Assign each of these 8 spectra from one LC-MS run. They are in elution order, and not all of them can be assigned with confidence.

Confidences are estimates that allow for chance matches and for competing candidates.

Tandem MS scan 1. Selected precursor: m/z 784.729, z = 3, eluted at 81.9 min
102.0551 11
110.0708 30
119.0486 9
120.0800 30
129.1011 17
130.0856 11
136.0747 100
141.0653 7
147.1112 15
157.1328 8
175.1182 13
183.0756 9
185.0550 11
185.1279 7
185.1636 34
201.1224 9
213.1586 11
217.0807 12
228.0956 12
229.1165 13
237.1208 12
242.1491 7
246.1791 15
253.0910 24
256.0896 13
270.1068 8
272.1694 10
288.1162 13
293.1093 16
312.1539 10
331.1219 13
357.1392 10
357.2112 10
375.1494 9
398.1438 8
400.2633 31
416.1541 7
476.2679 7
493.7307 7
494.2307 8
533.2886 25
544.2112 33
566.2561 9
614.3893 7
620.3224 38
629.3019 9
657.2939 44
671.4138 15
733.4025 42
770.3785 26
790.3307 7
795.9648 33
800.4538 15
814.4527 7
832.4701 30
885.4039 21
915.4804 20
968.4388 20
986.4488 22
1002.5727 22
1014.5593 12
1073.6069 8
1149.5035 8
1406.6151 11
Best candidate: HDYQILDTYEAGLVLSGTEVK via the M+1 peak
Confidence: 99%
Modifications: none | Explained intensity: 71% | Residues the ladder does not order: H1-D2, T18-E19
Peak labels:
102.0551 11 immonium E
110.0708 30 immonium H
119.0486 9 unassigned
120.0800 30 unassigned
129.1011 17 y1-H2O
130.0856 11 y1-NH3
136.0747 100 immonium Y
141.0653 7 unassigned
147.1112 15 y1
157.1328 8 unassigned
175.1182 13 unassigned
183.0756 9 unassigned
185.0550 11 unassigned
185.1279 7 unassigned
185.1636 34 internal-LV-CO
201.1224 9 internal-LS
213.1586 11 internal-LV
217.0807 12 internal-DT
228.0956 12 unassigned
229.1165 13 internal-LD
237.1208 12 unassigned
242.1491 7 internal-QI
246.1791 15 y2
253.0910 24 b2
256.0896 13 unassigned
270.1068 8 internal-GTE-H2O
272.1694 10 unassigned
288.1162 13 internal-GTE
293.1093 16 internal-YE
312.1539 10 unassigned
331.1219 13 unassigned
357.1392 10 unassigned
357.2112 10 y3-H2O
375.1494 9 internal-SGTE
398.1438 8 b3-H2O
400.2633 31 unassigned
416.1541 7 b3
476.2679 7 y4
493.7307 7 b8 2+
494.2307 8 b8 2+ M+1
533.2886 25 y5
544.2112 33 b4
566.2561 9 b9-H2O 2+
614.3893 7 unassigned
620.3224 38 y6
629.3019 9 a5
657.2939 44 b5
671.4138 15 unassigned
733.4025 42 y7
770.3785 26 b6
790.3307 7 unassigned
795.9648 33 unassigned
800.4538 15 unassigned
814.4527 7 y8-H2O
832.4701 30 y8
885.4039 21 b7
915.4804 20 unassigned
968.4388 20 b8-H2O
986.4488 22 b8
1002.5727 22 y10
1014.5593 12 unassigned
1073.6069 8 y11
1149.5035 8 b9
1406.6151 11 b12

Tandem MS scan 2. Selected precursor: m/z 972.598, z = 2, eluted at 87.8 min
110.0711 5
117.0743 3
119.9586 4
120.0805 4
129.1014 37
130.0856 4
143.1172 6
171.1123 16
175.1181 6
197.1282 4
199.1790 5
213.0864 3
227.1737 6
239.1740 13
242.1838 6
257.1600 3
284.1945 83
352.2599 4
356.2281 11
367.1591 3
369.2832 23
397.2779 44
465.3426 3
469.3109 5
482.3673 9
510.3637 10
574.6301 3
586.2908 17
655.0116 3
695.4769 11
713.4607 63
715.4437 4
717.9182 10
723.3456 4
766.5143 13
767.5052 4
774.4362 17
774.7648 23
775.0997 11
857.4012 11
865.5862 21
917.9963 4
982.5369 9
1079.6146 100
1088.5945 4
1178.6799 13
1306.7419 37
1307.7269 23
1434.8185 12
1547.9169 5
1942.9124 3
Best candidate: GLLLIKGAVPGPN[Deamidated]GGLVLVR
Confidence: 98%
Modifications: deamidation on N13 | Explained intensity: 71% | Residues the ladder does not order: G1-L2, P10-N13, G14-V19
Peak labels:
110.0711 5 unassigned
117.0743 3 unassigned
119.9586 4 unassigned
120.0805 4 unassigned
129.1014 37 unassigned
130.0856 4 unassigned
143.1172 6 a2
171.1123 16 b2
175.1181 6 y1
197.1282 4 internal-VP
199.1790 5 internal-LL-CO
213.0864 3 internal-PN[Deamidated]
227.1737 6 internal-LL
239.1740 13 unassigned
242.1838 6 internal-IK
257.1600 3 y2-NH3
284.1945 83 b3
352.2599 4 unassigned
356.2281 11 internal-KGAV
367.1591 3 internal-PGPN[Deamidated]
369.2832 23 a4
397.2779 44 b4
465.3426 3 unassigned
469.3109 5 y4-NH3
482.3673 9 a5
510.3637 10 b5
574.6301 3 unassigned
586.2908 17 unassigned
655.0116 3 unassigned
695.4769 11 b7
713.4607 63 y7
715.4437 4 unassigned
717.9182 10 y15 2+
723.3456 4 unassigned
766.5143 13 b8
767.5052 4 unassigned
774.4362 17 unassigned
774.7648 23 unassigned
775.0997 11 unassigned
857.4012 11 unassigned
865.5862 21 b9
917.9963 4 unassigned
982.5369 9 unassigned
1079.6146 100 y11
1088.5945 4 unassigned
1178.6799 13 y12
1306.7419 37 y14
1307.7269 23 unassigned
1434.8185 12 y15
1547.9169 5 y16
1942.9124 3 unassigned

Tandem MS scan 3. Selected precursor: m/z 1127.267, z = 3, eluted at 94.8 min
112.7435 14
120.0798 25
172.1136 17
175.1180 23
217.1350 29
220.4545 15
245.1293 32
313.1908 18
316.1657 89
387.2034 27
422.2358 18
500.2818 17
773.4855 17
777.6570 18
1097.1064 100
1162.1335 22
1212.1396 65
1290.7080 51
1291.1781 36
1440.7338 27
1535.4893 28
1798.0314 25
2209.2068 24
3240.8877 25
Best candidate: MLAALGDQGVTEPFPIQAATLPNSLAGRDVLGR via the M+1 peak
Confidence: 75%
Competing matches: MLAALGDQ[Deamidated]GVTEPFPIQAATLPNSLAGRDVLGR 15%
The 1 Da shift has two readings: isotope or deamidation.
Peak labels, assuming the first:
112.7435 14 unassigned
120.0798 25 immonium F
172.1136 17 unassigned
175.1180 23 y1
217.1350 29 a2
220.4545 15 unassigned
245.1293 32 b2
313.1908 18 unassigned
316.1657 89 b3
387.2034 27 b4
422.2358 18 y8 2+
500.2818 17 b5
773.4855 17 unassigned
777.6570 18 unassigned
1097.1064 100 y21 2+
1162.1335 22 unassigned
1212.1396 65 y23 2+
1290.7080 51 unassigned
1291.1781 36 unassigned
1440.7338 27 unassigned
1535.4893 28 unassigned
1798.0314 25 unassigned
2209.2068 24 unassigned
3240.8877 25 unassigned

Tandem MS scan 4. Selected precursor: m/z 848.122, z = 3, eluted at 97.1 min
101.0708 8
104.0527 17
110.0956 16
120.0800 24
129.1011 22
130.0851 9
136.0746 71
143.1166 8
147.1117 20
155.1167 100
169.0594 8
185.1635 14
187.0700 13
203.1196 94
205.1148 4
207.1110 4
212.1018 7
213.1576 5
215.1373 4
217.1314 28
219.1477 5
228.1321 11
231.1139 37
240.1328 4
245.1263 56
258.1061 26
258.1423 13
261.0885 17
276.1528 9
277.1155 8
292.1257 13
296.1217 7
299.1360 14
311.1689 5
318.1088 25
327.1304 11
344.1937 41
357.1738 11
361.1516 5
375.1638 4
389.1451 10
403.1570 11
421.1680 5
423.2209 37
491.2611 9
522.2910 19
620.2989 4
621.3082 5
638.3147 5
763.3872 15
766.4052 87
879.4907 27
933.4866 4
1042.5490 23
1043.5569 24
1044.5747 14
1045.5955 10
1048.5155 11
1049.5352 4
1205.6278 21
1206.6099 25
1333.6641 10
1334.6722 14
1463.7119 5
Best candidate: VLGQGEISVALQVTVDAVSGSAK[Carbamidomethyl]EK
Confidence: 35%
Peak labels:
101.0708 8 immonium Q
104.0527 17 unassigned
110.0956 16 unassigned
120.0800 24 unassigned
129.1011 22 y1-H2O
130.0851 9 y1-NH3
136.0746 71 unassigned
143.1166 8 unassigned
147.1117 20 y1
155.1167 100 unassigned
169.0594 8 unassigned
185.1635 14 a2
187.0700 13 unassigned
203.1196 94 unassigned
205.1148 4 unassigned
207.1110 4 unassigned
212.1018 7 unassigned
213.1576 5 b2
215.1373 4 unassigned
217.1314 28 unassigned
219.1477 5 unassigned
228.1321 11 unassigned
231.1139 37 unassigned
240.1328 4 unassigned
245.1263 56 unassigned
258.1061 26 unassigned
258.1423 13 y2-H2O
261.0885 17 unassigned
276.1528 9 y2
277.1155 8 unassigned
292.1257 13 unassigned
296.1217 7 unassigned
299.1360 14 unassigned
311.1689 5 unassigned
318.1088 25 unassigned
327.1304 11 unassigned
344.1937 41 unassigned
357.1738 11 unassigned
361.1516 5 unassigned
375.1638 4 unassigned
389.1451 10 unassigned
403.1570 11 unassigned
421.1680 5 unassigned
423.2209 37 y8-NH3 2+
491.2611 9 unassigned
522.2910 19 unassigned
620.2989 4 unassigned
621.3082 5 unassigned
638.3147 5 unassigned
763.3872 15 y7
766.4052 87 b8-H2O
879.4907 27 unassigned
933.4866 4 y9
1042.5490 23 unassigned
1043.5569 24 unassigned
1044.5747 14 unassigned
1045.5955 10 unassigned
1048.5155 11 y10
1049.5352 4 unassigned
1205.6278 21 unassigned
1206.6099 25 unassigned
1333.6641 10 unassigned
1334.6722 14 unassigned
1463.7119 5 unassigned

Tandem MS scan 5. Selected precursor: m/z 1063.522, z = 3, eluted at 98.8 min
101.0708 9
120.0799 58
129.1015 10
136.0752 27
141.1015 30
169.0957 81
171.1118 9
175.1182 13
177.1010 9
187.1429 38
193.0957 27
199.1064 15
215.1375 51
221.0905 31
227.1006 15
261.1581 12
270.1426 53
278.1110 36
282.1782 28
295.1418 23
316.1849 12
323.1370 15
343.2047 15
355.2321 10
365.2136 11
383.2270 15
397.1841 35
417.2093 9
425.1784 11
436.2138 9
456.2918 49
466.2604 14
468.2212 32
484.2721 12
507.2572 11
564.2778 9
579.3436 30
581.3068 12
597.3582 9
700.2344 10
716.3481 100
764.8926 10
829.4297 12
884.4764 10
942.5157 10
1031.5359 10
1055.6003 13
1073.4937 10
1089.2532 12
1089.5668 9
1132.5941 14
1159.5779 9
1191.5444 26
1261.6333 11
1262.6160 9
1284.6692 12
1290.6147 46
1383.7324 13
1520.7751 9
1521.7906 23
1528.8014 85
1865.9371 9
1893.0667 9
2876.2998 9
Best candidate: GYGFIAPEDGGEDVFLHVNDLLIPEESVR via the M+1 peak
Confidence: 90%
Modifications: none | Explained intensity: 32% | Residues the ladder does not order: G1-Y2, I5-H17, N19-D20, P24-V28
Peak labels:
101.0708 9 unassigned
120.0799 58 immonium F
129.1015 10 unassigned
136.0752 27 immonium Y
141.1015 30 unassigned
169.0957 81 unassigned
171.1118 9 unassigned
175.1182 13 y1
177.1010 9 unassigned
187.1429 38 unassigned
193.0957 27 a2
199.1064 15 unassigned
215.1375 51 unassigned
221.0905 31 b2
227.1006 15 unassigned
261.1581 12 unassigned
270.1426 53 unassigned
278.1110 36 b3
282.1782 28 internal-IAP
295.1418 23 unassigned
316.1849 12 unassigned
323.1370 15 unassigned
343.2047 15 y3-H2O
355.2321 10 unassigned
365.2136 11 unassigned
383.2270 15 unassigned
397.1841 35 a4
417.2093 9 unassigned
425.1784 11 b4
436.2138 9 unassigned
456.2918 49 unassigned
466.2604 14 unassigned
468.2212 32 unassigned
484.2721 12 unassigned
507.2572 11 unassigned
564.2778 9 unassigned
579.3436 30 unassigned
581.3068 12 unassigned
597.3582 9 unassigned
700.2344 10 unassigned
716.3481 100 y6
764.8926 10 unassigned
829.4297 12 y7
884.4764 10 unassigned
942.5157 10 y8
1031.5359 10 unassigned
1055.6003 13 y9
1073.4937 10 unassigned
1089.2532 12 unassigned
1089.5668 9 unassigned
1132.5941 14 unassigned
1159.5779 9 unassigned
1191.5444 26 unassigned
1261.6333 11 unassigned
1262.6160 9 unassigned
1284.6692 12 y11
1290.6147 46 unassigned
1383.7324 13 y12
1520.7751 9 unassigned
1521.7906 23 unassigned
1528.8014 85 unassigned
1865.9371 9 unassigned
1893.0667 9 unassigned
2876.2998 9 unassigned

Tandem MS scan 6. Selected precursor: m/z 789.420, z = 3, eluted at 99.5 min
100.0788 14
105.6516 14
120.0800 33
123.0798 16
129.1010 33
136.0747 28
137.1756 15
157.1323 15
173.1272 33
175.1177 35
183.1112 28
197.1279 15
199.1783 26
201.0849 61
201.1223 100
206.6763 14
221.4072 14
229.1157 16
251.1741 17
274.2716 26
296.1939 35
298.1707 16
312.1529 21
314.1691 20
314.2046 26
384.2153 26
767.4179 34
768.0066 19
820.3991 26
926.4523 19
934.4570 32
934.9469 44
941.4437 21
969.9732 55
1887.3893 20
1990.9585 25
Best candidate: LSLLAEVAELSDEIDVHRAER via the M+1 peak
Confidence: 90%
Modifications: none | Explained intensity: 53% | Residues the ladder does not order: L1-S2, E6-V7, A8-D15, V16-E20
Peak labels:
100.0788 14 unassigned
105.6516 14 unassigned
120.0800 33 unassigned
123.0798 16 unassigned
129.1010 33 unassigned
136.0747 28 unassigned
137.1756 15 unassigned
157.1323 15 unassigned
173.1272 33 a2
175.1177 35 y1
183.1112 28 b2-H2O
197.1279 15 unassigned
199.1783 26 unassigned
201.0849 61 internal-AE
201.1223 100 b2
206.6763 14 unassigned
221.4072 14 unassigned
229.1157 16 internal-EV
251.1741 17 unassigned
274.2716 26 unassigned
296.1939 35 b3-H2O
298.1707 16 unassigned
312.1529 21 unassigned
314.1691 20 internal-LAE
314.2046 26 b3
384.2153 26 y6 2+
767.4179 34 y6
768.0066 19 unassigned
820.3991 26 y14 2+
926.4523 19 unassigned
934.4570 32 y16 2+
934.9469 44 unassigned
941.4437 21 unassigned
969.9732 55 y17 2+
1887.3893 20 unassigned
1990.9585 25 unassigned

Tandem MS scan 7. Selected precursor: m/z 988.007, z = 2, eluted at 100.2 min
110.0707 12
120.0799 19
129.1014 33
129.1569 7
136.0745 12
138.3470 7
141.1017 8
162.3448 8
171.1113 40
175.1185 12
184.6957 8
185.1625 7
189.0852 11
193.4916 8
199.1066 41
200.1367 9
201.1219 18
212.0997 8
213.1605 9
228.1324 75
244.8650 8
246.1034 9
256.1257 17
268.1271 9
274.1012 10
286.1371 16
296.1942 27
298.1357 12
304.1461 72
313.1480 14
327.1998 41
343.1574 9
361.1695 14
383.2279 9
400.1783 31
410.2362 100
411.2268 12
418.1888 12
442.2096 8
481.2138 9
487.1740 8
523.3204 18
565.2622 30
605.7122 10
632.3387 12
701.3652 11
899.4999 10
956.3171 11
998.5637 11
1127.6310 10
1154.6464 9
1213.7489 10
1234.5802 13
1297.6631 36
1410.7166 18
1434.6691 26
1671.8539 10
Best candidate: [Carbamyl]-AIVTLAEGDRIDIFGGPTS
Confidence: 40%
Peak labels:
110.0707 12 unassigned
120.0799 19 immonium F
129.1014 33 unassigned
129.1569 7 unassigned
136.0745 12 unassigned
138.3470 7 unassigned
141.1017 8 unassigned
162.3448 8 unassigned
171.1113 40 internal-PT-CO
175.1185 12 unassigned
184.6957 8 unassigned
185.1625 7 unassigned
189.0852 11 y2-H2O
193.4916 8 unassigned
199.1066 41 internal-PT
200.1367 9 a2
201.1219 18 internal-VT
212.0997 8 internal-GGP
213.1605 9 unassigned
228.1324 75 b2
244.8650 8 unassigned
246.1034 9 unassigned
256.1257 17 internal-GPT
268.1271 9 unassigned
274.1012 10 unassigned
286.1371 16 y3-H2O
296.1942 27 unassigned
298.1357 12 unassigned
304.1461 72 y3
313.1480 14 internal-GGPT
327.1998 41 b3
343.1574 9 y4-H2O
361.1695 14 y4
383.2279 9 unassigned
400.1783 31 y5-H2O
410.2362 100 b4-H2O
411.2268 12 unassigned
418.1888 12 y5
442.2096 8 unassigned
481.2138 9 unassigned
487.1740 8 unassigned
523.3204 18 b5-H2O
565.2622 30 y6
605.7122 10 unassigned
632.3387 12 unassigned
701.3652 11 unassigned
899.4999 10 unassigned
956.3171 11 unassigned
998.5637 11 unassigned
1127.6310 10 unassigned
1154.6464 9 unassigned
1213.7489 10 unassigned
1234.5802 13 unassigned
1297.6631 36 b12
1410.7166 18 unassigned
1434.6691 26 y14
1671.8539 10 b16

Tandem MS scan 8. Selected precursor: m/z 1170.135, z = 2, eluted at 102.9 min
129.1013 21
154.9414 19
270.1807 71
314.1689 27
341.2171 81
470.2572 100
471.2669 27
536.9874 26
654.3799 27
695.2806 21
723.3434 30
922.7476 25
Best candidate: [Carbamyl]-ILAELAVNDPNAFAALVEVAQK
Confidence: 40%
Peak labels:
129.1013 21 a1
154.9414 19 unassigned
270.1807 71 b2
314.1689 27 internal-LAE
341.2171 81 b3
470.2572 100 b4
471.2669 27 unassigned
536.9874 26 unassigned
654.3799 27 b6
695.2806 21 unassigned
723.3434 30 unassigned
922.7476 25 unassigned

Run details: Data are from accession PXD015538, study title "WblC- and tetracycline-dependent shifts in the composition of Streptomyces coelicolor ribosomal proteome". The biological source of the sample is Streptomyces coelicolor A3(2). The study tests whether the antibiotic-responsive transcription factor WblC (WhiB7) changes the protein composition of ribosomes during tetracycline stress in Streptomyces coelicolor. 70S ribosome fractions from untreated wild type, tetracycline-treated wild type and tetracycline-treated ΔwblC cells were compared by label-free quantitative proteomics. Enzymatic digestion was performed using trypsin. Mass spectrometer: Q Exactive. Fragmentation method: HCD.